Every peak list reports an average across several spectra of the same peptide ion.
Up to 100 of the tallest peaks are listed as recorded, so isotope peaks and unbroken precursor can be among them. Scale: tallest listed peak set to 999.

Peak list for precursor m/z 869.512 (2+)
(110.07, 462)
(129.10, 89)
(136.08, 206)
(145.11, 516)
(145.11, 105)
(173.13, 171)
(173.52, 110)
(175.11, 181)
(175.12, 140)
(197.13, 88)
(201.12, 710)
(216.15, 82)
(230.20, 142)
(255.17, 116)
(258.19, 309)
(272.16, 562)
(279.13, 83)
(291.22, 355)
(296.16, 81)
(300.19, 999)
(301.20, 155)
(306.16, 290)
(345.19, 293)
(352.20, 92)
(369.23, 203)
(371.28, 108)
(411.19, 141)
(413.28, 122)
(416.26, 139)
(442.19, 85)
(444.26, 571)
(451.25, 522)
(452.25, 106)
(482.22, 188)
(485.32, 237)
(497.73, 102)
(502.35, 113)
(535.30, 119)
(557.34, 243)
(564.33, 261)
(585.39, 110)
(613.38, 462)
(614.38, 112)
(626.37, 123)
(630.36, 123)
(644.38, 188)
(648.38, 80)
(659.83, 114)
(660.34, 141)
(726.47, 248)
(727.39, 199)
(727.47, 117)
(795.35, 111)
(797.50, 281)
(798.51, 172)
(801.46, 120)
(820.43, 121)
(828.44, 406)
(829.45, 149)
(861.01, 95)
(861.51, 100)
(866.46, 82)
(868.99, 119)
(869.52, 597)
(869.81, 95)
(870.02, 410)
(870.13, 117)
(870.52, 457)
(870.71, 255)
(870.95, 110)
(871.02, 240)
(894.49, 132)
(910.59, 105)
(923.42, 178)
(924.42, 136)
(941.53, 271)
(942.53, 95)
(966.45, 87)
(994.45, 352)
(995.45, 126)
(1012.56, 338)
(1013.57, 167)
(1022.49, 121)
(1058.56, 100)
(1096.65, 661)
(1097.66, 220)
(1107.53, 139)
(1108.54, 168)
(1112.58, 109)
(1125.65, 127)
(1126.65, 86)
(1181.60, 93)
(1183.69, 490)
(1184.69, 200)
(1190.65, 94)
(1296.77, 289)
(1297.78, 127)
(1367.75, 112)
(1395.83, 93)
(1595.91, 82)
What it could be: {"[iTRAQ4plex]-ILNQLAITYIC[Carbamidomethyl]K[iTRAQ4plex]": "99%"}
Chemical formula: C74[13C]6H136N18[15N]2O20S | Intensity explained: 39% | Stretches of unproven order: none
Peak labels: prec^2 = 869.52, y2 = 451.25, cleaved tag = 145.11, b4 = 613.38, prec^2 iso2 = 870.52, prec^2 iso1 = 870.02, y5 = 828.44, y1 = 291.22, y7 = 1012.56, b1 = 258.19, b6 = 797.50, y6 = 941.53, y3 = 564.33, b5 = 726.47, prec^2 iso3 = 871.02, b3 = 485.32, Imm-Y = 136.08, y4 = 727.39, b6 iso1 = 798.51, y7 iso1 = 1013.57, y5 iso1 = 829.45, a1 = 230.20, y8 = 1125.65, b5 iso1 = 727.47, b4 iso1 = 614.38, y10 = 1367.75, a4 = 585.39, b2 = 371.28, y2 iso1 = 452.25, b7 = 910.59, prec-17^2 iso1 = 861.51, y6 iso1 = 942.53, prec-17^2 = 861.01, y8 iso1 = 1126.65

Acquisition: The origin of the sample is Plasmodium falciparum. Spectra were acquired by HCD fragmentation.